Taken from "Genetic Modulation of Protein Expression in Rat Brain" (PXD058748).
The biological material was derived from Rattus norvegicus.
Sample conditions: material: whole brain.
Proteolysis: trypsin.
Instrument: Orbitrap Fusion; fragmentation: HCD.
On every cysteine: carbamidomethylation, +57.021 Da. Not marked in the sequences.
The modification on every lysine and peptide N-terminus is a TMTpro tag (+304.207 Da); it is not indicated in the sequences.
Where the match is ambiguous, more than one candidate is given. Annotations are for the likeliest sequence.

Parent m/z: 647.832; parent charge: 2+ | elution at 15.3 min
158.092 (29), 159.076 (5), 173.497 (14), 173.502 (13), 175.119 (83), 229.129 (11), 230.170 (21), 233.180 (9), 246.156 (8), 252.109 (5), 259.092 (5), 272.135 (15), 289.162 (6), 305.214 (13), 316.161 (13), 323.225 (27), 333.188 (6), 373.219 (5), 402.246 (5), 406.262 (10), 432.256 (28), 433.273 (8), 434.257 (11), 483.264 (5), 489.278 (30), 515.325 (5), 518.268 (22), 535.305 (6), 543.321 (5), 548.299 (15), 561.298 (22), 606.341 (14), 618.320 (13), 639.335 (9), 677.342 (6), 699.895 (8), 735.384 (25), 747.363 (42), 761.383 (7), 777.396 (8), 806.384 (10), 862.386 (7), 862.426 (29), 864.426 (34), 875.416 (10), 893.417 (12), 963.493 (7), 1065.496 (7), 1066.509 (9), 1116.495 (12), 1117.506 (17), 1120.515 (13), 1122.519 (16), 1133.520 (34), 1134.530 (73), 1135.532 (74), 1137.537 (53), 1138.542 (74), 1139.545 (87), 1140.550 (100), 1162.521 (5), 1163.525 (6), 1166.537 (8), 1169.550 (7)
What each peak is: y(1) +R at 175.12; y(3) +GG at 289.16; y(4) +L at 402.25; y(5) +S at 489.28; y(6) +E at 618.32; y(7) +E at 747.36; y(8) +D at 862.39; b(1) +Q at 433.27; b(2) +D at 548.30; b(3) +E at 677.34; b(4) +E at 806.38; b(5) +S at 893.42; y(1)-NH3 at 158.09; y(3)-NH3 at 272.14; whole tag at 305.21
Matches:
1. QDEESLGGR - very high, 99%
Calculated monoisotopic mass: 1293.6485 Da
Intensity explained: 23%
Backbone bonds with an ion: 7 of 8
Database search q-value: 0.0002
Observed mass: 1293.649 Da
Order taken from the database: none
Looks chimeric with: ETAEEVSAR [z=2] - y(2) at 246.16; y(3) at 333.19; y(4) at 432.26; b(2) at 535.31; y(5) at 561.30; b(3) at 606.34; b(4) at 735.38; y(7) at 761.38; y(8) at 862.43; b(5) at 864.43; b(6) at 963.49